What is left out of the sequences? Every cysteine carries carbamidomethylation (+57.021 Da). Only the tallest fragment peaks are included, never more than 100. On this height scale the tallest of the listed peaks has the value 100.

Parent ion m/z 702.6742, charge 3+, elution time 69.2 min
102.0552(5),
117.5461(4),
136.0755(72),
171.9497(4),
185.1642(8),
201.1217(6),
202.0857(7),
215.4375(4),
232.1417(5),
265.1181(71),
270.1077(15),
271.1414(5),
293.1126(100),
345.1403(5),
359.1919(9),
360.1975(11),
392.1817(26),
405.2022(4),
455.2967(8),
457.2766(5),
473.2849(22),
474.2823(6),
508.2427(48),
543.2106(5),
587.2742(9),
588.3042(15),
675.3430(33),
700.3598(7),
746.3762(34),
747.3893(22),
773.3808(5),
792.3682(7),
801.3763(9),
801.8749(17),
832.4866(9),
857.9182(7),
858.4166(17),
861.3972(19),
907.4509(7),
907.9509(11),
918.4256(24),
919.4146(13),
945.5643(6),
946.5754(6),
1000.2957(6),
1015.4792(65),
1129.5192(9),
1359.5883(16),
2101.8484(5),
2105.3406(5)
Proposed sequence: YEVLK[GG]TENPGDASDLQGR - firm, 99%
Modified residues: a diglycine remnant of ubiquitin on K5 | Formula: C88H140N26O34 | Theoretical neutral mass: 2105.0025 Da | Error: -0.8 ppm | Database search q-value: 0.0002 | Taxon: Homo sapiens | Observed mass: 2105.001 Da | Stretches of unproven order: Y1-E2, K5-E7, G17-R18
Fragment annotation:
mz,ion
232.1417,y2
360.1975,y3
473.2849,y4
588.3042,y5
675.3430,y6
746.3762,y7
861.3972,y8
918.4256,y9
1015.4792,y10
508.2427,y10++
1129.5192,y11
801.3763,y14++
857.9182,y15++
907.4509,y16++
293.1126,b2
392.1817,b3
792.3682,y14-H2O++
265.1181,a2
270.1077,int PGD
345.1403,int TEN
455.2967,int VLK[GG]
457.2766,int LK[GG]T
587.2742,int K[GG]TEN
102.0552,E immonium
136.0755,Y immonium
801.8749,y14++ iso1
907.9509,y16++ iso1

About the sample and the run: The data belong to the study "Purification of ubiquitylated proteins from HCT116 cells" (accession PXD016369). In terms of species, the sample is from Homo sapiens. Experimental condition: strain: HCT116; material: cells; health: colon carcinoma; treatment: untreated; dose: 0 M; time: 0 min; extract: di-Gly peptide enrichment of TUBE-captured ubiquitylated proteins. enzyme=trypsin. MS instrument: Q Exactive.